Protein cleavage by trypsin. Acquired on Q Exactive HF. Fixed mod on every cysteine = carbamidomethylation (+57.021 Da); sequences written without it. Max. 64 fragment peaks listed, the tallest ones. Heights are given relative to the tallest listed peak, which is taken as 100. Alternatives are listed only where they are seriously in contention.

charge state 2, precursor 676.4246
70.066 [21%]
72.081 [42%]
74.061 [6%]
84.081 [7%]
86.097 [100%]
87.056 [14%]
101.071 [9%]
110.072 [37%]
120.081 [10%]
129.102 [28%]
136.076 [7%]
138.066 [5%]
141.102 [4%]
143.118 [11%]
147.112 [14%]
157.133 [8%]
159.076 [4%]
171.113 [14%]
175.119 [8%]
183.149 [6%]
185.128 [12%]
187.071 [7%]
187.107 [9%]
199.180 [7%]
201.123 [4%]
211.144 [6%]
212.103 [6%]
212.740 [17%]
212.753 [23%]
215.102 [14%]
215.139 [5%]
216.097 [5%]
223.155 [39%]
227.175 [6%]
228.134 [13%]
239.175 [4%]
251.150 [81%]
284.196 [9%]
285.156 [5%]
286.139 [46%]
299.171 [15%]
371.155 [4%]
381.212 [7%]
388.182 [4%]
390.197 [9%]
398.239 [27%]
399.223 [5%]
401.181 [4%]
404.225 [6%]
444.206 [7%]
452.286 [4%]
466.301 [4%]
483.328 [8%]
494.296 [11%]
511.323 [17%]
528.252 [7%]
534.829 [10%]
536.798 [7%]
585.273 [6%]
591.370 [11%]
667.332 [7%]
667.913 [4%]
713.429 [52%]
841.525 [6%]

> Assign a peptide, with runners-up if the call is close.
GLINLKPLVTQR
Estimated confidence: 0.99

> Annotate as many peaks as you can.
- 86.097: imm(L/I)
- 713.429: y6
- 72.081: imm(V)
- 398.239: b4
- 70.066: imm(P)
- 511.323: b5
- 171.113: b2
- 87.056: imm(N)
- 143.118: a2
- 591.370: y10 2+
- 494.296: b5-NH3
- 534.829: y9 2+
- 284.196: b3
- 101.071: imm(Q)
- 483.328: a5
- 175.119: y1
- 84.081: imm(K-NH3)
- 381.212: b4-NH3
- 841.525: y7
- 404.225: y3
- 74.061: imm(T)
- 466.301: b9-NH3 2+
- 667.913: prec-NH3 2+

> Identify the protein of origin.
Chlorophyll synthesis pathway protein BchC (CNAG_00115, J9VFX5), residues 335 to 346.